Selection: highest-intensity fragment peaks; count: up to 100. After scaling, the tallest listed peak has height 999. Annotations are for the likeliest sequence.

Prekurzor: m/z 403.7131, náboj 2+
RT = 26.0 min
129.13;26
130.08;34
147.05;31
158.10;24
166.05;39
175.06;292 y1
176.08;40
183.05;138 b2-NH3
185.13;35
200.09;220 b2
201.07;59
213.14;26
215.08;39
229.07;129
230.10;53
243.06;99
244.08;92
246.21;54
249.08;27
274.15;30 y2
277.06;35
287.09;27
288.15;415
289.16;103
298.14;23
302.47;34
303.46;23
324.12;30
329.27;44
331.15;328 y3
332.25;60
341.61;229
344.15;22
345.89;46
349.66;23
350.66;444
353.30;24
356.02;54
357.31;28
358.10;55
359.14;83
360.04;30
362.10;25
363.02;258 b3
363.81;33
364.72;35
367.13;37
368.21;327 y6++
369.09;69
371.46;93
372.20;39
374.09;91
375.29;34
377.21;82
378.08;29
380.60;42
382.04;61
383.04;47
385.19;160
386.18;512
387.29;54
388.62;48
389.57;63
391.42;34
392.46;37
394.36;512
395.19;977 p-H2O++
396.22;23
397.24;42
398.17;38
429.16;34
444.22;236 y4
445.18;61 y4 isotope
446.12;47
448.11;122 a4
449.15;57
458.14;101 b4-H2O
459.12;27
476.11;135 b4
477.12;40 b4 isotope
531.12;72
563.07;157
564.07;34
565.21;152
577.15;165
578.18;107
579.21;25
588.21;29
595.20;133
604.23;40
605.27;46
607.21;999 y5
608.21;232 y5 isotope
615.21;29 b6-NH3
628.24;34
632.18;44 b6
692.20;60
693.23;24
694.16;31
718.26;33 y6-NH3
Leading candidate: AQM(diox)IGVR
ID confidence: strong
Lower-ranked matches: nothing close
Formula: C32H59N11O11S
Monoisotopic mass: 805.4116 Da
Share of listed intensity explained: 43%
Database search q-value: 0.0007
Neutral mass: 805.412 Da

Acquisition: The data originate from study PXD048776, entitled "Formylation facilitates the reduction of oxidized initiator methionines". Sampled organism(s): Escherichia coli. Experimental condition: method: C18 nanoLC, Orbitrap Fusion Lumos, positive mode, DDA CID. The peptides come from proteins digested with trypsin. Fragmentation method: CID. Fragment m/z values are accurate only to about 0.5.